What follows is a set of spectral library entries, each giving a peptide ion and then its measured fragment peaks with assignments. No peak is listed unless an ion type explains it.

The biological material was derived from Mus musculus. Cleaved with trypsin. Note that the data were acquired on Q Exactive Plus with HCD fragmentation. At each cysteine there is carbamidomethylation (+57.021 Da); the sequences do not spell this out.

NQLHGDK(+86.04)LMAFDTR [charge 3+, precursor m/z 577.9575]
276.1673 / 100 [y2]
609.3000 / 60 [y5]
740.3419 / 48 [y6]
879.4352 / 32 [b7]
665.3013 / 23 [b6]
538.2634 / 22 [y4]
104.0532 / 17 [imm M]
992.5195 / 14 [b8]
175.1195 / 12 [y1]
120.0811 / 11 [imm F]
391.1947 / 11 [y3]
851.4413 / 10 [a7]
110.0717 / 9 [imm H]
853.4298 / 9 [y7]
243.1099 / 9 [b2]
440.2228 / 8 [b7(2+)]
493.2513 / 8 [b4]
259.1393 / 7 [y2-17]
648.2807 / 7 [b6-17]
423.2028 / 6 [internal-LHGD]
431.7103 / 5 [b7-17(2+)]
175.0905 / 4 [internal-MA-28]
203.0859 / 4 [internal-MA]
861.4198 / 4 [b7-18]
191.1185 / 4 [internal-AF-28]
524.2466 / 4 [internal-HGDK(+86.04)]
310.1162 / 4 [internal-HGD]
356.1946 / 4 [b3]
647.2936 / 3 [b6-18]
465.2549 / 3 [a4]
158.0932 / 3 [y1-17]
251.1510 / 3 [internal-LH]
975.4840 / 3 [b8-17]
226.0826 / 3 [b2-17]
217.0813 / 2 [internal-DT]
374.1704 / 2 [y3-17]
550.2700 / 2 [b5]
1239.6130 / 2 [y10]
223.1557 / 2 [internal-LH-28]
219.1123 / 2 [internal-AF]
195.0891 / 2 [internal-HG]
258.1535 / 2 [y2-18]
592.2797 / 2 [y5-17]
Assignment confidence: probable

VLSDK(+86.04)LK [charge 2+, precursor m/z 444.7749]
185.1654 / 100 [a2]
676.3898 / 98 [y5]
417.1991 / 88 [internal-SDK(+86.04)]
789.4744 / 33 [y6]
474.3303 / 25 [y3]
260.1975 / 23 [y2]
213.1607 / 18 [b2]
530.2834 / 13 [internal-LSDK(+86.04)]
589.3568 / 12 [y4]
399.1905 / 10 [internal-SDK(+86.04)-18]
129.1024 / 10 [y1-18]
147.1131 / 9 [y1]
771.4633 / 7 [y6-18]
658.3819 / 5 [y5-18]
130.0866 / 5 [y1-17]
242.1887 / 3 [y2-18]
456.3198 / 2 [y3-18]
Assignment confidence: probable